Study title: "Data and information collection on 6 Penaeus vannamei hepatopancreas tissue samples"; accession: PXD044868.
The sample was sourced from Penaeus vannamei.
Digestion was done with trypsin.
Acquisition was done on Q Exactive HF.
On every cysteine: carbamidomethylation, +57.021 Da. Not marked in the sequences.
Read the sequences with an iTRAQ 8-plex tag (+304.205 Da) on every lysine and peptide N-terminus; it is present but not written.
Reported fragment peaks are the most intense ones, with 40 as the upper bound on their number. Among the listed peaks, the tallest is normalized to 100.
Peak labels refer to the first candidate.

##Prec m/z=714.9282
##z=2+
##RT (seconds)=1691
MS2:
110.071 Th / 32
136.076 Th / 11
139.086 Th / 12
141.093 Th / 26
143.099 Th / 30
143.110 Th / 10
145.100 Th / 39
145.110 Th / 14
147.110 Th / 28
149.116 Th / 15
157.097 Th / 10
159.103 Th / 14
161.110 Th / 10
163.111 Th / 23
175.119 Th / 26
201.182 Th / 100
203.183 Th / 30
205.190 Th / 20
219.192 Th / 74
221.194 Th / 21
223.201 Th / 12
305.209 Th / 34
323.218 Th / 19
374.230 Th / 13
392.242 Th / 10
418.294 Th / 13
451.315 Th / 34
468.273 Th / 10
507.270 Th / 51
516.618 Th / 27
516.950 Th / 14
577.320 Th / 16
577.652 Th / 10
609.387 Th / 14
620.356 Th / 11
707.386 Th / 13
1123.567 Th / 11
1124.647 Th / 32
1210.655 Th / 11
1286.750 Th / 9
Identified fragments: 305.209 = intact tag, 392.242 = b1, 451.315 = y1, 507.270 = b2, 609.387 = y3, 620.356 = b3, 707.386 = b4
Sequences that fit: {"SDISISAK": "fairly confident, 90%"}
Modifications: only the fixed ones
Calculated mass: 1427.8445 Da
Intensity explained: 18%
Source protein: Uncharacterized protein (C7M84_015402, A0A3R7MP64)
Taxon: Penaeus vannamei
Residues the ladder does not order: S6-A7